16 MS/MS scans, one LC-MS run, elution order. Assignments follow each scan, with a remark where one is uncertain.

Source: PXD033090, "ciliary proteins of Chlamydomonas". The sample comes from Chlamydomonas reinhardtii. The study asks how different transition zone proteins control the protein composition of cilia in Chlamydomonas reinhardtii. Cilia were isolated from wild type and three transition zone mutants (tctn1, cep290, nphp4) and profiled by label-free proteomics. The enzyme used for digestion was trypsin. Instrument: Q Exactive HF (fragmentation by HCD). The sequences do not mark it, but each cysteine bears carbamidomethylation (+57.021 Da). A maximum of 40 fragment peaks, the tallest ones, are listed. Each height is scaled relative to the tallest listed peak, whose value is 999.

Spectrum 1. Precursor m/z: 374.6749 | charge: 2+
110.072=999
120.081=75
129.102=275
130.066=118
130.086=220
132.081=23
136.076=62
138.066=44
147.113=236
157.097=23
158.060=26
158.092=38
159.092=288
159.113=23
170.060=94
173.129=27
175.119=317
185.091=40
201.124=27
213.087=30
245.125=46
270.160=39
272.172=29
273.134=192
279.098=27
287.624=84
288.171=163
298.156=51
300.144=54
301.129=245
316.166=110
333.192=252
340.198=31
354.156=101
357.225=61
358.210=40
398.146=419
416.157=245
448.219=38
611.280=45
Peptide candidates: unknown
Measured neutral mass: 747.335 Da

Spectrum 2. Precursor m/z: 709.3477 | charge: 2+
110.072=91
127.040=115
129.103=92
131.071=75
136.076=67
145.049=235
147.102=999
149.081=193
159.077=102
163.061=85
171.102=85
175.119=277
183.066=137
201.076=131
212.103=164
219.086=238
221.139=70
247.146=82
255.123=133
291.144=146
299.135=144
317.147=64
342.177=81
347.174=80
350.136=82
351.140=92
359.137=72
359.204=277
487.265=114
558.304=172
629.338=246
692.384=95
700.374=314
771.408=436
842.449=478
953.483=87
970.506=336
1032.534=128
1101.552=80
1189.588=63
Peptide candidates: not identified
Measured neutral mass: 1416.681 Da

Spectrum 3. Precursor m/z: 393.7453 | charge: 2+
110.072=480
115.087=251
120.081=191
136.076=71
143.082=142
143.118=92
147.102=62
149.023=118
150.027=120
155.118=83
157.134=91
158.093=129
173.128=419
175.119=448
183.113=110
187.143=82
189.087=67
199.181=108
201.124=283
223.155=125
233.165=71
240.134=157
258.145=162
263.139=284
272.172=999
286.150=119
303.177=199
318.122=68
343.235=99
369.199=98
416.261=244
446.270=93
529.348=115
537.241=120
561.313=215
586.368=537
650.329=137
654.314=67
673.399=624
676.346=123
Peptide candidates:
#1 LSGLLGAR - 98%
Elemental formula: C34H63N11O10
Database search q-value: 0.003
Taxon: Chlamydomonas reinhardtii
Measured neutral mass: 785.476 Da
Order not shown by the fragments: G6-A7
Explained peaks: y1 = 175.119, y3 = 303.177, y4 = 416.261, y5 = 529.348, y6 = 586.368, y7 = 673.399, b2 = 201.124, b3 = 258.145, y1-NH3 = 158.093, y3-NH3 = 286.150, b2-H2O = 183.113, b3-H2O = 240.134, a2 = 173.128

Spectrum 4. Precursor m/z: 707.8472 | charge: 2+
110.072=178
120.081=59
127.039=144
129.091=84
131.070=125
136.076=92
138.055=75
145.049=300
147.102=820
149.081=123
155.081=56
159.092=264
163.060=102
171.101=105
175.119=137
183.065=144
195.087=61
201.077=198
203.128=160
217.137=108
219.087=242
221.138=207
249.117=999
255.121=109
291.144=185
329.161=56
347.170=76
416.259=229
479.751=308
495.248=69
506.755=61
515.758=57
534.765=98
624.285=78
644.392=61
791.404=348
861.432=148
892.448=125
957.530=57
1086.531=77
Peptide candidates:
#1 AAWGHTPYDAAVR - 85%
#2 another sequence or form - 15%
Elemental formula: C64H91N19O18
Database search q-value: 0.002
Taxon: Chlamydomonas reinhardtii
Measured neutral mass: 1413.680 Da
Order not shown by the fragments: A1-W3, G4-H5, P7-D9, A10-V12
Explained peaks: y1 = 175.119, y4 = 416.259, y7 = 791.404, y8 = 892.448, y10 = 1086.531, b3 = 329.161, b6 = 624.285, y9-NH3(2+) = 506.755, y10-H2O(2+) = 534.765, Imm-H = 110.072, Imm-Y = 136.076, Imm-W = 159.092

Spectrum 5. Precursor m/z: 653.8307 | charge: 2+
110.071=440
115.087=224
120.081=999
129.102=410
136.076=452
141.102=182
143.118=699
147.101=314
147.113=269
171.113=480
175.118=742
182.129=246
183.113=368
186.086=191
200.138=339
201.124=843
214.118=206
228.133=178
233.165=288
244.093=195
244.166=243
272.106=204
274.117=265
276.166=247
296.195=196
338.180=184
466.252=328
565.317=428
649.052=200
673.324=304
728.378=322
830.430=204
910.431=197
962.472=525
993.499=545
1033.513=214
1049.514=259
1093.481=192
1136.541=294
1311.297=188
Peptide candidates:
#1 GLSSSFYVGPHR - 95%
Elemental formula: C59H87N17O17
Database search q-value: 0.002
Measured neutral mass: 1305.647 Da
Order not shown by the fragments: G1-L2, S5-F6, G9-H11
Explained peaks: y1 = 175.118, y4 = 466.252, y5 = 565.317, y6 = 728.378, y8 = 962.472, y9 = 1049.514, y10 = 1136.541, b2 = 171.113, a2 = 143.118, int LS-H2O = 183.113, int LS = 201.124, Imm-H = 110.071, Imm-F = 120.081, Imm-Y = 136.076

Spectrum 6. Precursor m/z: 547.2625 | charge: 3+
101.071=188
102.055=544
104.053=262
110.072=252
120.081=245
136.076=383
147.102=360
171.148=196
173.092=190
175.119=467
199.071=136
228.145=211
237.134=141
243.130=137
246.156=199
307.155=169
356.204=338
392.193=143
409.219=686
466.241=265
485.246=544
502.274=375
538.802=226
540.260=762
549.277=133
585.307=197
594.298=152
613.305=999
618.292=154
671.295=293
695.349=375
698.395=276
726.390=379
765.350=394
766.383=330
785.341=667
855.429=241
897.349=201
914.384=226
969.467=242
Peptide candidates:
#1 RAQEQLENMMYAR - 99%
Elemental formula: C67H110N22O22S2
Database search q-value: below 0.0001
Measured neutral mass: 1638.766 Da
Order not shown by the fragments: R1-A2
Explained peaks: y1 = 175.119, y2 = 246.156, y3 = 409.219, y4 = 540.260, y5 = 671.295, y6 = 785.341, y7 = 914.384, b2 = 228.145, b3 = 356.204, b4 = 485.246, b4(2+) = 243.130, b5 = 613.305, b5(2+) = 307.155, b6 = 726.390, b7 = 855.429, b8 = 969.467, y3-NH3 = 392.193, y7-NH3 = 897.349, a5 = 585.307, a6 = 698.395, Imm-Q = 101.071, Imm-E = 102.055, Imm-M = 104.053, Imm-Y = 136.076

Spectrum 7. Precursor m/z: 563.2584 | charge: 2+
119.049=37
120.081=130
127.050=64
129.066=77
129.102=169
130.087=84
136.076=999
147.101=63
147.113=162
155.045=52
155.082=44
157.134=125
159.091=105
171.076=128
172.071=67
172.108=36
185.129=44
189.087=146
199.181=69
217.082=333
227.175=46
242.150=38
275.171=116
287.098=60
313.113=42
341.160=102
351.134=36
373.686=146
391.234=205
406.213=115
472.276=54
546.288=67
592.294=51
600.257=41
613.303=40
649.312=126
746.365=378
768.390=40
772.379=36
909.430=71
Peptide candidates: no peptide assigned
Measured neutral mass: 1124.502 Da

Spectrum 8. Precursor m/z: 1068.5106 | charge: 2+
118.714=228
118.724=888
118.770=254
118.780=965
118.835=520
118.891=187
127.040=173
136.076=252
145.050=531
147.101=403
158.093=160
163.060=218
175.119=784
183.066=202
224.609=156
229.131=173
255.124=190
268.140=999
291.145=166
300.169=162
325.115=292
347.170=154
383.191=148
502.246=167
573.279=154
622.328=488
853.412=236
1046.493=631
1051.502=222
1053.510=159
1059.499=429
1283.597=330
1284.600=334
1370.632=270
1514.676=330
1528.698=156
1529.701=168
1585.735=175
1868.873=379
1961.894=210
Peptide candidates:
#1 (-17.03)-QRPATAGTSPYGGSAEAYAAAR - 90%
Elemental formula: C91H138N28O32
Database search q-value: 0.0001
Taxon: Chlamydomonas reinhardtii
Measured neutral mass: 2135.007 Da
Order not shown by the fragments: Q1-R2, P3-A6, G7-T8, P10-E16, A17-A21
Explained peaks: y1 = 175.119, y6 = 622.328, y13 = 1283.597, y14 = 1370.632, y16 = 1528.698, y20 = 1868.873, b2 = 268.140, b9 = 853.412, b16 = 1514.676, b21 = 1961.894, y1-NH3 = 158.093, y2-NH3 = 229.131, y3-NH3 = 300.169, prec-H2O(2+) = 1059.499, Imm-Y = 136.076, y13 iso1 = 1284.600, y16 iso1 = 1529.701

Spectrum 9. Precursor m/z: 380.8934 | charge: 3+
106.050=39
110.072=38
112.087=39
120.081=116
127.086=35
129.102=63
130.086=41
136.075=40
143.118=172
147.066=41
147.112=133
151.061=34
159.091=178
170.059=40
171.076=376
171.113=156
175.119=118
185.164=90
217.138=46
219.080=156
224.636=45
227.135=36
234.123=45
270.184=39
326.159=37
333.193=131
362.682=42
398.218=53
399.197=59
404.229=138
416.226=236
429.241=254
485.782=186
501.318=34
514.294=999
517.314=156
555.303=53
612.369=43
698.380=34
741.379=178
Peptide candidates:
#1 LGLVWRPSGR - 95%
Elemental formula: C52H85N17O12
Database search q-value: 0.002
Taxon: Chlamydomonas reinhardtii
Measured neutral mass: 1139.658 Da
Order not shown by the fragments: V4-R6, P7-G9
Explained peaks: y1 = 175.119, y4 = 416.226, y7(2+) = 429.241, y8(2+) = 485.782, y9(2+) = 514.294, b2 = 171.113, y4-H2O = 398.218, y4-NH3 = 399.197, y5-NH3 = 555.303, y6-NH3 = 741.379, a2 = 143.118, int GLV = 270.184, Imm-R-NH3 = 112.087, Imm-W = 159.091

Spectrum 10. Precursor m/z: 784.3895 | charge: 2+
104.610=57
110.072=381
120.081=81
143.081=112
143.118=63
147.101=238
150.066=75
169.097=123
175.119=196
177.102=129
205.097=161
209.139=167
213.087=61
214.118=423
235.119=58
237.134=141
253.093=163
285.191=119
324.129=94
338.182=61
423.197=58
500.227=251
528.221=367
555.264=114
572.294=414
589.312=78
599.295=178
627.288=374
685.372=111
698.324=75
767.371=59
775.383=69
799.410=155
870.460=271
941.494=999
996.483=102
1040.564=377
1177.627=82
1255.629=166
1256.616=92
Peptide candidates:
#1 GFADHVAANLPHYR - 90%
Elemental formula: C71H102N22O19
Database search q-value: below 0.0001
Taxon: Chlamydomonas reinhardtii
Measured neutral mass: 1566.764 Da
Order not shown by the fragments: G1-F2, A3-D4, A8-N9, P11-H12
Explained peaks: y1 = 175.119, y2 = 338.182, y4 = 572.294, y5 = 685.372, y7 = 870.460, y8 = 941.494, y9 = 1040.564, y10 = 1177.627, y10(2+) = 589.312, b2 = 205.097, b5 = 528.221, b6 = 627.288, b7 = 698.324, b10 = 996.483, y4-NH3 = 555.264, a2 = 177.102, a5 = 500.227, a6 = 599.295, prec-H2O(2+) = 775.383, int AA = 143.081, int HV-CO = 209.139, int PH = 235.119, int HV = 237.134, int DH = 253.093, int ADH = 324.129, int ADHV = 423.197, Imm-H = 110.072, Imm-F = 120.081

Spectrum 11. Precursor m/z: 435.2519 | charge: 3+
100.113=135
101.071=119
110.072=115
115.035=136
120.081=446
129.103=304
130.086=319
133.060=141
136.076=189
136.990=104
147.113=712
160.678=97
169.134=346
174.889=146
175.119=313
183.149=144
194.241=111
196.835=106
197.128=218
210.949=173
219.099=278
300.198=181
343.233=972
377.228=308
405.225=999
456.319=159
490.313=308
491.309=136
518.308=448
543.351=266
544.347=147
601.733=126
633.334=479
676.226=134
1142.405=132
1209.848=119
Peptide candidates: no peptide assigned
Measured neutral mass: 1302.734 Da

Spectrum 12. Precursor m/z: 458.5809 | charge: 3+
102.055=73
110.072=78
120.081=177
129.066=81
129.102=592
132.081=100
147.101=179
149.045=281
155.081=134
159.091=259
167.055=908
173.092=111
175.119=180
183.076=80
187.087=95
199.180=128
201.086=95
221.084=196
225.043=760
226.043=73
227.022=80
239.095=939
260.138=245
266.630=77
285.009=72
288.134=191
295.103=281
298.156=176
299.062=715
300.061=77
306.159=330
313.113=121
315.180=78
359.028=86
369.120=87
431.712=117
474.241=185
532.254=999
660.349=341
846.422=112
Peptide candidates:
#1 EALLTWKPEMR - 99%
Elemental formula: C62H100N16O17S
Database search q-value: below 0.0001
Taxon: Chlamydomonas reinhardtii
Measured neutral mass: 1372.721 Da
Order not shown by the fragments: E1-A2, P8-E9
Explained peaks: y1 = 175.119, y2 = 306.159, y4 = 532.254, y4(2+) = 266.630, y5 = 660.349, y6 = 846.422, y7(2+) = 474.241, b2 = 201.086, b2-H2O = 183.076, a1 = 102.055, a2 = 173.092, Imm-W = 159.091

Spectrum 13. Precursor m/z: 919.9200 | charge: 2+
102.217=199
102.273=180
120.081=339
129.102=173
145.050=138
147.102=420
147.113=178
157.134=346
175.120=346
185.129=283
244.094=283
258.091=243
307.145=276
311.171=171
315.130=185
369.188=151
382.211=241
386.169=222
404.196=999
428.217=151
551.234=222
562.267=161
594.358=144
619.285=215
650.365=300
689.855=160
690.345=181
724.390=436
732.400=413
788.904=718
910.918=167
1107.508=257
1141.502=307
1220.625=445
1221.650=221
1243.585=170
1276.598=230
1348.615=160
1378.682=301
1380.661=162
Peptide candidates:
#1 ALDQAAQFENSIM(+15.99)PCK - 65%
#2 another sequence or form - 35%
Measured neutral mass: 1837.825 Da
Explained peaks: y1 = 147.113, y2 = 307.145, y3 = 404.196, y4 = 551.234, y9 = 1141.502, b2 = 185.129, b4 = 428.217, y1-H2O = 129.102, y11-CH4SO = 1276.598, a2 = 157.134, prec-H2O(2+) = 910.918, int DQA = 315.130, int DQAA = 386.169, Imm-F = 120.081

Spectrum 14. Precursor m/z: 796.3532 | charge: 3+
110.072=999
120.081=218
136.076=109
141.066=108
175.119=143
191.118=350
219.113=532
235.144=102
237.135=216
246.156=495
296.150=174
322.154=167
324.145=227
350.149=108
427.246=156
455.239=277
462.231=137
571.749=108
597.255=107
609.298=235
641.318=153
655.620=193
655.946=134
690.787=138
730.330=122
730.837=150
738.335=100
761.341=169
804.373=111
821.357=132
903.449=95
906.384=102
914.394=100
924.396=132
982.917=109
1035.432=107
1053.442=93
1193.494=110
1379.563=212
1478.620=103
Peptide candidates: unknown
Measured neutral mass: 2386.038 Da

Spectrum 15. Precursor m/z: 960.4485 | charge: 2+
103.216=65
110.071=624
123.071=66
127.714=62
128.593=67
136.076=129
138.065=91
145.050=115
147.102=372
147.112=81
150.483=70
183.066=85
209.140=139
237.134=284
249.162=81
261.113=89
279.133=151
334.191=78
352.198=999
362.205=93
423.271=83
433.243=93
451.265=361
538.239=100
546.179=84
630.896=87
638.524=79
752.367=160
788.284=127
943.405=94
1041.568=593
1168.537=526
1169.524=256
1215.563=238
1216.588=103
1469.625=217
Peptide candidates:
#1 TLHVWDPASGEYMANTK - 85%
#2 another sequence or form - 15%
Elemental formula: C85H126N22O27S
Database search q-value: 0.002
Taxon: Chlamydomonas reinhardtii
Measured neutral mass: 1918.882 Da
Order not shown by the fragments: T1-H3, W5-D6, P7-M13, N15-T16
Explained peaks: y1 = 147.112, y3 = 362.205, y4 = 433.243, y11 = 1168.537, y13 = 1469.625, b3 = 352.198, b4 = 451.265, b6 = 752.367, b3-H2O = 334.191, a4 = 423.271, int HV-CO = 209.140, int HV = 237.134, int HVWD = 538.239, Imm-H = 110.071, Imm-Y = 136.076

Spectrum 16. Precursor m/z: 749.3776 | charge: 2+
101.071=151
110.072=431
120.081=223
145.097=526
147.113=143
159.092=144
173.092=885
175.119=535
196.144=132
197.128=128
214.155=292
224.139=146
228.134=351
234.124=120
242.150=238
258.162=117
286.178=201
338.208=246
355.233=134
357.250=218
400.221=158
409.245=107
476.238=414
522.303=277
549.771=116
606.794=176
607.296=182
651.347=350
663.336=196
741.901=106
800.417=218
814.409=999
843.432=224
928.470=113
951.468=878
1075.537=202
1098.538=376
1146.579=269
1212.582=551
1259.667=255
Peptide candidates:
#1 TAINFHYEFTVR - 99%
Elemental formula: C70H100N18O19
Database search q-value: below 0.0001
Measured neutral mass: 1496.741 Da
Order not shown by the fragments: T1-A2, F9-V11
Explained peaks: y1 = 175.119, y4 = 522.303, y5 = 651.347, y6 = 814.409, y7 = 951.468, y7(2+) = 476.238, y8 = 1098.538, y8(2+) = 549.771, y9 = 1212.582, y9(2+) = 606.794, y10(2+) = 663.336, b2 = 173.092, b3 = 286.178, b4 = 400.221, a2 = 145.097, int IN = 228.134, Imm-H = 110.072, Imm-F = 120.081, y9(2+) iso1 = 607.296